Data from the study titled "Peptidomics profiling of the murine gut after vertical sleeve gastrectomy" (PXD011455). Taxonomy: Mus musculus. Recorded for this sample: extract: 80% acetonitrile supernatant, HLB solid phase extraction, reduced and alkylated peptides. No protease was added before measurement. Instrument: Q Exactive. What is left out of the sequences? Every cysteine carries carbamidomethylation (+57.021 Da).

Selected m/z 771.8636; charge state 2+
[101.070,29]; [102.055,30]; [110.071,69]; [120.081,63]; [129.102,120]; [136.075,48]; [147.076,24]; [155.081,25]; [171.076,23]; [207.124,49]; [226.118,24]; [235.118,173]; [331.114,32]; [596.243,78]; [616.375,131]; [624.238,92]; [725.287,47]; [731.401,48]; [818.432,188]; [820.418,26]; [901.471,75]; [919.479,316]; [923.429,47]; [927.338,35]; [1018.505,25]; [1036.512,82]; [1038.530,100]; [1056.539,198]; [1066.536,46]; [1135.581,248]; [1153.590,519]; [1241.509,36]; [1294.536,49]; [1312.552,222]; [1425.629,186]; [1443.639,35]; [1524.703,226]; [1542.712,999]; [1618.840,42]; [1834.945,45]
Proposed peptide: (pyro)-QYDPHTSDGRTAIV (very high)
Mass error: +1.0 ppm
Cleavages seen: 9 of 13
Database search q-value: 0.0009
Precursor neutral mass: 1541.713 Da
Stretches of unproven order: Q1-D3, G9-T11
Fragment annotation: imm Q (101.070); imm H (110.071); imm Y (136.075); internal PH-CO (207.124); internal PH (235.118); a5 (596.243); y6 (616.375); b5 (624.238); b6 (725.287); y7 (731.401); y8 (818.432); y9-H2O (901.471); y9 (919.479); b8 (927.338); y10-H2O (1038.530); y10 (1056.539); y11-H2O (1135.581); y11 (1153.590); b11 (1241.509); b12-H2O (1294.536); b12 (1312.552); b13 (1425.629); p (1542.712)